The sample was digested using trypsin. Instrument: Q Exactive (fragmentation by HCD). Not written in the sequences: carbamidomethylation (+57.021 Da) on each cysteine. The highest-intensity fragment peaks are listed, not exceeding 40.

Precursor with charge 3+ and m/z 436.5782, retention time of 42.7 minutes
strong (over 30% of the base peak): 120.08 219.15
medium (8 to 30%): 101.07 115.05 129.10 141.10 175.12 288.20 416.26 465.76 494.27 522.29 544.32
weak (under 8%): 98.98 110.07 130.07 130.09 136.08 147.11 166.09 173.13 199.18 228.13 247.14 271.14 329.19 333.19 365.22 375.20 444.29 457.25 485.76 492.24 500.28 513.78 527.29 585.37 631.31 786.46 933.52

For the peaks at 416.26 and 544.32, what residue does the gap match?
Taking the difference yields 128.06, in agreement with glutamine (Q), residue mass 128.06.

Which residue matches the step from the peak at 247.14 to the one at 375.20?
Here the gap is 128.06, a match for glutamine (Q) with its residue mass of 128.06.

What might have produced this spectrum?
FVQFK[GG]QQLR (0.99)

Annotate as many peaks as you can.
175.12 y1; 288.20 y2; 416.26 y3; 544.32 y4; 786.46 y5; 933.52 y6; 247.14 b2; 375.20 b3; 527.29 y4-NH3; 219.15 a2; 228.13 int VQ; 101.07 Q immonium; 120.08 F immonium

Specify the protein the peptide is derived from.
E3 SUMO-protein ligase NSE2 (Nsmce2, Q91VT1), residues 126 to 134.